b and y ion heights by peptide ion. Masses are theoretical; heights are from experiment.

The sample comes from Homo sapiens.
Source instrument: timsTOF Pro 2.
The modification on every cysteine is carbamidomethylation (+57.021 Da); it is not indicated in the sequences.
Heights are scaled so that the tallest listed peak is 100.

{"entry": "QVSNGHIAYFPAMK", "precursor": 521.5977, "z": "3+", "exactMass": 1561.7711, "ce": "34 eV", "ms2": {"228.134": [62, "b(2)"], "278.153": [39, "y(2)"], "349.190": [68, "y(3)"], "446.243": [100, "y(4)"], "486.231": [36, "b(5)"], "593.312": [46, "y(5)"], "668.329": [72, "y(12)^2"], "736.374": [38, "b(7)"], "756.375": [55, "y(6)"], "827.412": [42, "y(7)"], "940.496": [54, "y(8)"]}}

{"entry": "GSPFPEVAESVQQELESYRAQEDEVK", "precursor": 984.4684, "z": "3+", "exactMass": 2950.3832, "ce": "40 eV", "ms2": {"389.182": [72, "b(4)"], "486.235": [92, "b(5)"], "615.277": [59, "b(6)"], "714.346": [99, "b(7)"], "785.383": [65, "b(8)"], "914.425": [61, "b(9)"], "926.440": [13, "y(15)^2"], "975.974": [76, "y(16)^2"], "1019.490": [69, "y(17)^2"], "1084.011": [69, "y(18)^2"], "1119.530": [68, "y(19)^2"], "1169.064": [30, "y(20)^2"], "1233.585": [80, "y(21)^2"], "1282.112": [90, "y(22)^2"], "1289.091": [61, "b(23)^2"], "1355.646": [38, "y(23)^2"], "1356.643": [100, "b(13)"]}}

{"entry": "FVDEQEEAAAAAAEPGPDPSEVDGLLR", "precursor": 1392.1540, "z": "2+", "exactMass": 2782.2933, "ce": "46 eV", "ms2": {"748.315": [52, "b(6)"], "985.531": [61, "y(9)"], "1019.432": [56, "b(9)"], "1090.469": [67, "b(10)"], "1161.506": [41, "b(11)"], "1232.543": [32, "b(12)"], "1303.580": [75, "b(13)"], "1351.685": [100, "y(13)"], "1432.623": [43, "b(14)"], "1480.728": [49, "y(14)"], "1622.802": [65, "y(16)"]}}

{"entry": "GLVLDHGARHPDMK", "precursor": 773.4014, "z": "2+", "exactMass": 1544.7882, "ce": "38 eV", "ms2": {"278.153": [100, "y(2)"], "490.233": [46, "y(4)"], "635.351": [62, "b(6)"], "692.373": [42, "b(7)"], "783.393": [43, "y(6)"], "911.452": [39, "y(8)"], "919.511": [62, "b(9)"], "1048.510": [15, "y(9)"], "1056.570": [15, "b(10)"], "1276.621": [17, "y(11)"]}}

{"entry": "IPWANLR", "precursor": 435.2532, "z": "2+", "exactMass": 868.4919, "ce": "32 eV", "ms2": {"402.246": [42, "y(3)"], "468.261": [14, "b(4)"], "473.283": [49, "y(4)"], "582.303": [18, "b(5)"], "659.362": [100, "y(5)"], "756.415": [41, "y(6)"]}}

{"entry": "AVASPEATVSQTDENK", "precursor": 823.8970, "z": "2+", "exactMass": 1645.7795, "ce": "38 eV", "ms2": {"329.182": [91, "b(4)"], "426.235": [45, "b(5)"], "505.225": [54, "y(4)"], "606.273": [100, "y(5)"], "626.314": [22, "b(7)"], "727.362": [65, "b(8)"], "821.364": [21, "y(7)"], "920.432": [30, "y(8)"], "1021.480": [63, "y(9)"], "1041.521": [58, "b(11)"], "1092.517": [25, "y(10)"], "1221.559": [29, "y(11)"], "1318.612": [55, "y(12)"], "1405.644": [23, "y(13)"], "1476.681": [45, "y(14)"]}}

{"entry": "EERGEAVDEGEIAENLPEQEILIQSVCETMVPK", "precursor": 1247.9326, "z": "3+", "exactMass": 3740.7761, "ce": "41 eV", "ms2": {"244.166": [100, "y(2)"], "343.234": [49, "y(3)"], "601.252": [60, "b(11)^2"], "672.295": [23, "b(6)"], "864.395": [19, "y(7)"], "871.397": [92, "b(16)^2"], "1050.496": [9, "y(9)"], "1112.996": [70, "b(20)^2"], "1169.538": [77, "b(21)^2"], "1178.554": [52, "y(10)"], "1214.609": [62, "y(21)^2"], "1314.581": [65, "b(12)"], "1385.618": [23, "b(13)"]}}

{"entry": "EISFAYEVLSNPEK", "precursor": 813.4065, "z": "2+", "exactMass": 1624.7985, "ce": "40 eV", "ms2": {"243.134": [70, "b(2)"], "276.155": [38, "y(2)"], "330.166": [67, "b(3)"], "373.208": [69, "y(3)"], "487.251": [43, "y(4)"], "548.271": [55, "b(5)"], "574.283": [24, "y(5)"], "687.367": [100, "y(6)"], "711.335": [37, "b(6)"], "786.436": [53, "y(7)"], "840.377": [46, "b(7)"], "915.478": [93, "y(8)"], "939.446": [64, "b(8)"], "1052.530": [30, "b(9)"], "1078.542": [54, "y(9)"], "1149.579": [54, "y(10)"], "1296.647": [35, "y(11)"], "1383.679": [38, "y(12)"]}}

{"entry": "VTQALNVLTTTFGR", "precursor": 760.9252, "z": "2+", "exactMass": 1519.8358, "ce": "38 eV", "ms2": {"329.182": [27, "b(3)"], "379.209": [46, "y(3)"], "400.219": [34, "b(4)"], "480.257": [26, "y(4)"], "513.303": [32, "b(5)"], "581.304": [5, "y(5)"], "627.346": [28, "b(6)"], "682.352": [100, "y(6)"], "726.414": [11, "b(7)"], "795.436": [33, "y(7)"], "894.504": [63, "y(8)"], "940.546": [16, "b(9)"], "1008.547": [43, "y(9)"], "1121.631": [9, "y(10)"], "1192.668": [37, "y(11)"], "1289.710": [11, "b(12)"], "1320.727": [9, "y(12)"]}}

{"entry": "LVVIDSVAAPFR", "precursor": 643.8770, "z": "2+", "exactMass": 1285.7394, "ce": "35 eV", "ms2": {"213.160": [10, "b(2)"], "312.228": [55, "b(3)"], "322.187": [81, "y(2)"], "419.240": [42, "y(3)"], "425.312": [60, "b(4)"], "490.277": [75, "y(4)"], "561.314": [47, "y(5)"], "627.371": [9, "b(6)"], "660.383": [49, "y(6)"], "747.415": [100, "y(7)"], "862.442": [37, "y(8)"], "975.526": [62, "y(9)"], "1074.594": [50, "y(10)"]}}

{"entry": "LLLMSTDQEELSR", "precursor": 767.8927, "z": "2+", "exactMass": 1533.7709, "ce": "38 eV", "ms2": {"227.175": [100, "b(2)"], "340.259": [22, "b(3)"], "375.235": [93, "y(3)"], "471.300": [65, "b(4)"], "558.332": [79, "b(5)"], "633.320": [34, "y(5)"], "761.379": [77, "y(6)"], "774.407": [52, "b(7)"], "977.453": [51, "y(8)"], "1064.485": [21, "y(9)"], "1195.526": [58, "y(10)"], "1308.610": [89, "y(11)"]}}